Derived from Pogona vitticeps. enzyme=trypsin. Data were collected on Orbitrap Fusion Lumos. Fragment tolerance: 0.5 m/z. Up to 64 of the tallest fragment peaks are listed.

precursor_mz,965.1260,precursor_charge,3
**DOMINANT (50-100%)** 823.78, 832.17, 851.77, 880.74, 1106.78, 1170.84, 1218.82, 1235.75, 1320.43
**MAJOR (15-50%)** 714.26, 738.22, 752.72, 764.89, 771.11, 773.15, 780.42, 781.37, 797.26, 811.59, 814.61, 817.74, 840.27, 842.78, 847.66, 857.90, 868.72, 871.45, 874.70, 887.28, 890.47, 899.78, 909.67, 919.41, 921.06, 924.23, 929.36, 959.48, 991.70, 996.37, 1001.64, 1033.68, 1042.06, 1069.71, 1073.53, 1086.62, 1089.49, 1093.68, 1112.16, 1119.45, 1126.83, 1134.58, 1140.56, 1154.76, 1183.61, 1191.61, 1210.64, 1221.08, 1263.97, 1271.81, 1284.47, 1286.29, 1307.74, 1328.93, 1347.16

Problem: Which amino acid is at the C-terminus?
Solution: Serine (S)

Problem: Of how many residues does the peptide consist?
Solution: The peptide has 26 residues.

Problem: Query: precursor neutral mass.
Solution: 2892.356 Da, found by subtracting 1.00728 from the m/z and multiplying the difference by 3.

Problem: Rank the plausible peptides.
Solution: AEEKQAVAERERPPAPPPEEQETSMS - 0.99

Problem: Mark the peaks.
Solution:
  1134.58 y10
  1069.71 y19++
  1119.45 y20++
  1154.76 y21++
  1218.82 y22++
  1347.16 y24++
  832.17 b15++
  880.74 b16++
  929.36 b17++
  1042.06 b19++
  1106.78 b20++
  1170.84 b21++
  959.48 prec-H2O+++

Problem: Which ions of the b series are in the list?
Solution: b15, b16, b17, b19, b20 and b21.